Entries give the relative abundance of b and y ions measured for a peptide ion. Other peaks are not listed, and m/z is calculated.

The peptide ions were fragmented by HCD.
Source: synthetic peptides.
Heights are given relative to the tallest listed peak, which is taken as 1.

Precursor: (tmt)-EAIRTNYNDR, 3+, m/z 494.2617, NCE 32
782.343 (0.14) (y6+)
681.295 (0.11) (y5+)
653.833 (1.00) (b9++)
596.320 (0.15) (b8++)
567.252 (0.11) (y4+)
561.786 (0.16) (y9++)
543.334 (0.12) (b3+)
539.298 (0.07) (b7++)
526.268 (0.02) (y8++)
457.766 (0.09) (b6++)
430.250 (0.22) (b2+)
404.189 (0.05) (y3+)
400.745 (0.02) (b5++)
359.213 (0.07) (b1+)
350.221 (0.10) (b4++)
290.146 (0.02) (y2+)
175.119 (0.40) (y1+)

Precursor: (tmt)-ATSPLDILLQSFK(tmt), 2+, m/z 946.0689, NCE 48
1040.619 (0.04) (b8+)
927.535 (0.09) (b7+)
851.519 (0.02) (y5+)
814.451 (0.67) (b6+)
738.435 (0.03) (y4+)
699.424 (0.07) (b5+)
610.376 (0.13) (y3+)
586.340 (0.01) (b4+)
523.344 (0.12) (y2+)
489.287 (0.45) (b3+)
402.255 (0.57) (b2+)
376.276 (0.36) (y1+)
301.207 (1.00) (b1+)

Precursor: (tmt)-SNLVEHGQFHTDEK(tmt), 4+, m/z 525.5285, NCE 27
1005.520 (0.01) (y6+)
858.452 (0.03) (y5+)
778.389 (0.04) (y11++)
772.440 (0.28) (b5+)
728.855 (0.32) (y10++)
721.393 (0.25) (y4+)
689.857 (0.14) (b10++)
664.333 (0.48) (y9++)
643.398 (0.27) (b4+)
621.327 (0.37) (b9++)
620.345 (0.35) (y3+)
595.804 (0.57) (y8++)
575.279 (0.08) (b13+++)
567.293 (0.04) (y7++)
547.793 (0.18) (b8++)
544.329 (1.00) (b3+)
532.265 (0.31) (b12+++)
519.262 (0.06) (y11+++)
505.318 (0.37) (y2+)
503.264 (0.07) (y6++)
493.923 (0.29) (b11+++)
486.239 (0.11) (y10+++)
483.764 (0.08) (b7++)
460.240 (0.25) (b10+++)
455.253 (0.27) (b6++)
443.225 (0.46) (y9+++)
431.245 (0.32) (b2+)
429.730 (0.07) (y5++)
376.276 (0.20) (y1+)
361.200 (0.14) (y4++)
310.676 (0.01) (y3++)

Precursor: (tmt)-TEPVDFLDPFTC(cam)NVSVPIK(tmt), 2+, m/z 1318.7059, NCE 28
1866.003 (0.04) (y14+)
1605.851 (0.03) (y12+)
1490.824 (0.49) (y11+)
1390.709 (0.03) (b10+)
1246.703 (0.03) (y9+)
1153.601 (0.02) (y18++)
1146.588 (0.83) (b8+)
1145.655 (0.05) (y8+)
1089.079 (0.03) (y17++)
1031.561 (0.12) (b7+)
985.624 (0.03) (y7+)
918.477 (0.05) (b6+)
871.581 (0.02) (y6+)
771.409 (0.38) (b5+)
685.481 (0.06) (y4+)
656.382 (0.06) (b4+)
586.413 (1.00) (y3+)
460.260 (0.20) (b2+)
376.276 (0.17) (y1+)
331.218 (0.03) (b1+)

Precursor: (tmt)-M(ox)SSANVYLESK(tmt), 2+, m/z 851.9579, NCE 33
1326.710 (0.11) (y10+)
1239.678 (0.12) (y9+)
1152.646 (0.08) (y8+)
1111.566 (0.03) (b8+)
1081.609 (0.10) (y7+)
998.481 (0.06) (b7+)
967.566 (0.10) (y6+)
868.498 (0.48) (y5+)
835.418 (0.15) (b6+)
736.350 (0.15) (b5+)
705.434 (0.36) (y4+)
622.307 (0.07) (b4+)
592.350 (0.47) (y3+)
551.270 (0.07) (b3+)
464.238 (0.10) (b2+)
463.308 (1.00) (y2+)
377.206 (0.27) (b1+)
376.276 (0.51) (y1+)

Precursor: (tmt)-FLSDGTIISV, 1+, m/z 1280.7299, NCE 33
1163.651 (0.11) (b9+)
1076.619 (0.35) (b8+)
963.535 (0.61) (b7+)
850.451 (0.88) (b6+)
749.403 (0.22) (b5+)
692.382 (1.00) (b4+)
577.355 (0.22) (b3+)
490.323 (0.45) (b2+)
377.239 (0.56) (b1+)
205.118 (0.01) (y2+)

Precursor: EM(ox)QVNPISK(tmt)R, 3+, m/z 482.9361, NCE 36
943.589 (0.06) (y6+)
829.546 (0.09) (y5+)
732.493 (0.02) (y4+)
659.379 (0.03) (y9++)
619.409 (0.02) (y3+)
585.861 (0.73) (y8++)
521.832 (0.62) (y7++)
472.298 (0.98) (y6++)
415.276 (1.00) (y5++)
405.144 (0.01) (b3+)
366.750 (0.05) (y4++)
310.208 (0.12) (y3++)
277.085 (0.04) (b2+)
175.119 (0.28) (y1+)

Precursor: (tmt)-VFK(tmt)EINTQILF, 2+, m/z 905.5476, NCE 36
1481.857 (0.01) (y10+)
1418.841 (0.04) (b8+)
1290.782 (0.03) (b7+)
1189.734 (0.06) (b6+)
1075.692 (0.03) (b5+)
962.608 (0.06) (b4+)
833.565 (0.02) (b3+)
823.008 (0.06) (b10++)
766.466 (0.25) (b9++)
709.924 (1.00) (b8++)
645.895 (0.28) (b7++)
595.371 (0.20) (b6++)
538.349 (0.09) (b5++)
476.307 (0.02) (b2+)
329.239 (0.05) (b1+)
279.170 (0.02) (y2+)
166.086 (0.01) (y1+)

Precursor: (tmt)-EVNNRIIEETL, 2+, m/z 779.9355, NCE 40
1200.658 (0.16) (y10+)
1101.590 (0.08) (y9+)
987.547 (0.08) (y8+)
873.504 (0.06) (y7+)
842.468 (0.07) (b5+)
714.388 (0.07) (b10++)
686.367 (0.27) (b4+)
663.864 (0.23) (b9++)
599.343 (0.38) (b8++)
572.324 (0.47) (b3+)
534.822 (0.16) (b7++)
478.280 (0.20) (b6++)
458.281 (0.57) (b2+)
421.738 (0.76) (b5++)
359.213 (1.00) (b1+)
233.150 (0.29) (y2+)
132.102 (0.15) (y1+)